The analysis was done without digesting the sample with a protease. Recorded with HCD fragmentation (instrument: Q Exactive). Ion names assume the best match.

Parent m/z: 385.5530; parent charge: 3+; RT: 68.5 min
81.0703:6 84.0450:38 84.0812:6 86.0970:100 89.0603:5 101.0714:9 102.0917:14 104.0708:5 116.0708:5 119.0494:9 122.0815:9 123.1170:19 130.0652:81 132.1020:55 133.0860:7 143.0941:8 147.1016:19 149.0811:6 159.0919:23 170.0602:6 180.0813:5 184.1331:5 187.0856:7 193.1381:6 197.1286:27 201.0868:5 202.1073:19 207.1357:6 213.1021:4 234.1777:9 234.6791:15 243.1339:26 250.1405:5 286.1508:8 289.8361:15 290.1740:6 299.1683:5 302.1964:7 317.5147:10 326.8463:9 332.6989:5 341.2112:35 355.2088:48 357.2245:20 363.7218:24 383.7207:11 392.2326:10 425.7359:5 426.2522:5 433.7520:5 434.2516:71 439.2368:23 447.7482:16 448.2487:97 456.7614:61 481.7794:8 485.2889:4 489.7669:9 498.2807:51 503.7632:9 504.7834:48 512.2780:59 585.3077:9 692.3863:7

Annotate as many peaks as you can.
132.1020 y1
286.1508 b2
250.1405 b4(2+)
355.2088 b6(2+)
448.2487 b7(2+)
512.2780 b8(2+)
243.1339 y2-NH3
692.3863 b6-NH3
503.7632 b8-NH3(2+)
84.0450 imm. E-H2O
86.0970 imm. L/I
101.0714 imm. Q
159.0919 imm. W

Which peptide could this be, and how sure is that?
REGRPIWQL
Assignment confidence: 99%

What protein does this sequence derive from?
3-hydroxy-3-methylglutaryl-coenzyme A reductase (HMGCR, P04035), residues 227 to 235.

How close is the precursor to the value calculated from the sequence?
With a calculated m/z of 385.5525, the error comes to +1.3 ppm.

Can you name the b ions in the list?
b2, b4, b6, b7 and b8.